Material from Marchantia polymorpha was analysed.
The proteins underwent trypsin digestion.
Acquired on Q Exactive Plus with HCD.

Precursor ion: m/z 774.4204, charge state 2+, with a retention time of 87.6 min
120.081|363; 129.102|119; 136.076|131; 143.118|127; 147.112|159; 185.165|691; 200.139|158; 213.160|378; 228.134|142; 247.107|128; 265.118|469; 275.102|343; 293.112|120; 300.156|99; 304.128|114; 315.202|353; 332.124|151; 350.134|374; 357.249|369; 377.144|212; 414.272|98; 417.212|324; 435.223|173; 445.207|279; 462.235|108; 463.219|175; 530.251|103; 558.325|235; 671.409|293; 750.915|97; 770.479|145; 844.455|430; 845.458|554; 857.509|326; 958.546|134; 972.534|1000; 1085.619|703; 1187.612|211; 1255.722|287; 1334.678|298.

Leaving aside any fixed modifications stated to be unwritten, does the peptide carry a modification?
No modifications to list.

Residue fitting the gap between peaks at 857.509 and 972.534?
That is a gap of 115.025, so it matches aspartate (D) (residue mass 115.027).

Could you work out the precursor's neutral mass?
Multiplying (m/z − 1.00728) by 2 gives a neutral mass of 1546.826 Da.

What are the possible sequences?
EYGLIDSVISNPLK (secure, 99%)

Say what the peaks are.
972.534 (y9), 1085.619 (y10), 185.165 (int. VI-28), 265.118 (a2), 213.160 (int. VI), 350.134 (b3), 357.249 (y3), 275.102 (b2-18), 857.509 (y8), 671.409 (y6), 1255.722 (y12), 445.207 (b4-18), 558.325 (y5), 463.219 (b4), 435.223 (a4), 147.112 (y1), 332.124 (b3-18), 770.479 (y7), 136.076 (imm. Y), 293.112 (b2), 129.102 (y1-18)